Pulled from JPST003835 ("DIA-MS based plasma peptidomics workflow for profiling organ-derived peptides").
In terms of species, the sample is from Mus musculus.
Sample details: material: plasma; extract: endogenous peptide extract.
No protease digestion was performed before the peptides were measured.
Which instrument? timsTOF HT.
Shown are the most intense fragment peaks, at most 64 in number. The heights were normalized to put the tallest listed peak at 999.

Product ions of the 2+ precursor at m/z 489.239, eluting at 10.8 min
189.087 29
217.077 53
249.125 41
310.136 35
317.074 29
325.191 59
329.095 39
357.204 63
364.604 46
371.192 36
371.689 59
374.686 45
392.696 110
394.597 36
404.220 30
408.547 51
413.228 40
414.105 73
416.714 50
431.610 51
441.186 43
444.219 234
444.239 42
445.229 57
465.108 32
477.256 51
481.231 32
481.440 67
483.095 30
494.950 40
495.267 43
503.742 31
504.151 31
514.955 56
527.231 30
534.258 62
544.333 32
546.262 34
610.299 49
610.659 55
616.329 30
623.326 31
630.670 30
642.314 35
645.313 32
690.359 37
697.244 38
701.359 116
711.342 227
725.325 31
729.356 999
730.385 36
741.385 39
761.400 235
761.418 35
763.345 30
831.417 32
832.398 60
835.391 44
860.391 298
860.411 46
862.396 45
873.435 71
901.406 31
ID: SEARPSTMV
Confidence in the match: 0.99
Modified residues: none; Calculated mass: 976.4648 Da; Bond coverage: 5 of 8; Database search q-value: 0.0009; Organism: Mus musculus; Stretches of unproven order: S1-E2, P5-T7
Peak annotations: 249.125: y2 | 534.258: y5 | 690.359: y6 | 761.400: y7 | 444.219: b4 | 729.356: b7 | 860.391: b8 | 610.299: b6-H2O | 711.342: b7-H2O | 189.087: a2 | 701.359: a7 | 832.398: a8